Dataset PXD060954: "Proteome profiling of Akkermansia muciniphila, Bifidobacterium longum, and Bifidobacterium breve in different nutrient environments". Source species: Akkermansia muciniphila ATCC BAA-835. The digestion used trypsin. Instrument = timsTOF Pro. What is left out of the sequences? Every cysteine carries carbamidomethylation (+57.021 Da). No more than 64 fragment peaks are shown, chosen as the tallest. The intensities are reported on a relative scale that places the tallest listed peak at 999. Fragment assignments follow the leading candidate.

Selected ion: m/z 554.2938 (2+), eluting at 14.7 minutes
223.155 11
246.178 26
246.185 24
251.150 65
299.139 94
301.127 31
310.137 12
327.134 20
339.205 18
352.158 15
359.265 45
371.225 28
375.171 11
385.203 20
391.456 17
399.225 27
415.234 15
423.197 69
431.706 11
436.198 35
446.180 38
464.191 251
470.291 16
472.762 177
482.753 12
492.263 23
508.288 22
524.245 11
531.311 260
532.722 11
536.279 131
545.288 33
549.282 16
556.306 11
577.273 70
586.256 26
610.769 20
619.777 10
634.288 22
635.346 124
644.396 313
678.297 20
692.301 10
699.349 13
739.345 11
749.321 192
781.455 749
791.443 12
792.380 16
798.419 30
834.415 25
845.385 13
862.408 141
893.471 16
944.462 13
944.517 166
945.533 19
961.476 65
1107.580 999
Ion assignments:
- HL-28 internal, 223.155
- y2, 246.178
- HL internal, 251.150
- a2, 299.139
- YH internal, 301.127
- b2, 327.134
- y3, 359.265
- LGDI internal, 399.225
- HLGD internal, 423.197
- b7(2+), 431.706
- a3, 436.198
- b3-18, 446.180
- b3, 464.191
- y8(2+), 472.762
- y5, 531.311
- prec-18(2+), 545.288
- a4, 549.282
- b4, 577.273
- y6, 644.396
- b6, 749.321
- y7, 781.455
- a7, 834.415
- b7, 862.408
- y8, 944.517
- b8, 961.476
- prec, 1107.580
Interpretation: YYHLGDIVK, probability 99%
Monoisotopic mass: 1106.5760 Da
Mass error: -2.7 ppm
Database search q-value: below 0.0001
Neutral mass: 1106.573 Da
Residues the ladder does not order: G5-D6